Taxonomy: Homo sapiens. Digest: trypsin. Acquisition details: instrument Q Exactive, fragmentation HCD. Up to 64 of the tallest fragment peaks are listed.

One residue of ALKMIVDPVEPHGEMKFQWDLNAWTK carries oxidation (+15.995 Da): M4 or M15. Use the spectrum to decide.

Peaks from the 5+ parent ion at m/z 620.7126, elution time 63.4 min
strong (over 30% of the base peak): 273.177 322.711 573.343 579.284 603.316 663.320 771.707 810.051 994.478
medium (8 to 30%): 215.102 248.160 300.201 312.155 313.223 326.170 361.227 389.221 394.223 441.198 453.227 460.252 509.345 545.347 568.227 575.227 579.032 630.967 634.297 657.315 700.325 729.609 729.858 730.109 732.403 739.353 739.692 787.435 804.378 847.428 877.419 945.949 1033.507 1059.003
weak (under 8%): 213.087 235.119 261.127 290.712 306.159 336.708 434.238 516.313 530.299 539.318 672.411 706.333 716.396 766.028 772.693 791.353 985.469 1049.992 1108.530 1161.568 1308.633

ion(s): b5 at 573.343, y19(3+) at 771.707 and y16(2+) at 994.478 | fits: M4 | does not fit: M15. The modified residue is M4: ALKM(+15.99)IVDPVEPHGEMKFQWDLNAWTK.

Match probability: 99%
Ion assignments: y2 at 248.160, y3 at 434.238, y6 at 732.403, y7 at 847.428, y8 at 1033.507, y9 at 1161.568, y10 at 1308.633, y14(2+) at 877.419, y15(2+) at 945.949, y15(3+) at 630.967, y16(2+) at 994.478, y16(3+) at 663.320, y17(2+) at 1059.003, y17(3+) at 706.333, y18(2+) at 1108.530, y18(3+) at 739.353, y19(3+) at 771.707, y20(3+) at 810.051, b3 at 313.223, b5 at 573.343, b6 at 672.411, b6(2+) at 336.708, b7 at 787.435, b7(2+) at 394.223, y16-18(2+) at 985.469, y17-18(2+) at 1049.992, b5-64 at 509.345, a5 at 545.347, DP internal at 213.087, VD internal at 215.102, PH internal at 235.119, M(+15.99)I internal at 261.127, VDP internal at 312.155, PVE internal at 326.170, LKM(+15.99) internal at 389.221, DPVE internal at 441.198, y18(3+) iso1 at 739.692